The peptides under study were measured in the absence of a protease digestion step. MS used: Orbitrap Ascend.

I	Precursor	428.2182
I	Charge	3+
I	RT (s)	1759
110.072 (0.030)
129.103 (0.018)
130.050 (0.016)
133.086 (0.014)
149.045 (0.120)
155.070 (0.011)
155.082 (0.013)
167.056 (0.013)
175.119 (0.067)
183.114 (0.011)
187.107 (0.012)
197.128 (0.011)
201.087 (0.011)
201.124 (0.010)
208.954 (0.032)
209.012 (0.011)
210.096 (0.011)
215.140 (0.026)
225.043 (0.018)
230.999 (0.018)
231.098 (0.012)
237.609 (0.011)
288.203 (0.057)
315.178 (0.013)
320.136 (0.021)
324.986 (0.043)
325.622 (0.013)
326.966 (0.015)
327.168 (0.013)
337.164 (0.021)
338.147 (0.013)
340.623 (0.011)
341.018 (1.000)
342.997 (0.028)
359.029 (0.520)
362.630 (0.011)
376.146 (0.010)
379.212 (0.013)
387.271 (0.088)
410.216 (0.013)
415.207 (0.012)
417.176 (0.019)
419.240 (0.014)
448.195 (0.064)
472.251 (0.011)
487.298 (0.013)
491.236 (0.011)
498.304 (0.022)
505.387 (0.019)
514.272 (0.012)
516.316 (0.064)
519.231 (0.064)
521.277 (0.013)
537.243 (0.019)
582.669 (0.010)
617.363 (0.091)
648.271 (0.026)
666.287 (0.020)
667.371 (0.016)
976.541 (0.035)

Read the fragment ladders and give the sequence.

The precursor ion (m/z 428.2182, charge 3+) has a neutral mass of 1281.633 Da.

Beginning at water plus a proton (19.018), read the y ions from the C-terminus:
y1 175.119: +156.101 = R
y2 288.203: +113.084 = L/I
y3 387.271: +99.068 = V
y4 516.316: +129.045 = E
y5 617.363: +101.047 = T
From the final y ion to the full peptide (MH+): 665.28 = a gap of unknown composition

We read the b series from the N-terminus, starting from a proton (1.007):
b2 201.087: +200.080 = a mass that would fit A + E, or C + P
b3 338.147: +137.060 = H
b5 537.243: +199.096 = a mass that would fit A + Q
b6 666.287: +129.044 = E

The steps fix [200.080]H[199.096]ETEVLR, where a mass stands for residues that they leave open. L is written for L/I.

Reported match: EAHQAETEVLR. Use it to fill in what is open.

200.080 = EA (calculated 200.080)
199.096 = QA (calculated 199.096)
The peptide's calculated mass is 1281.631 Da.

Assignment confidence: 0.99
Ions assigned:
H immonium: 110.072
y1: 175.119
b2: 201.087
y2: 288.203
b3-H2O: 320.136
int(AHQ): 337.164
b3: 338.147
y3: 387.271
b4-H2O: 448.195
y4-H2O: 498.304
y4: 516.316
b5-H2O: 519.231
b5: 537.243
y5: 617.363
b6-H2O: 648.271
b6: 666.287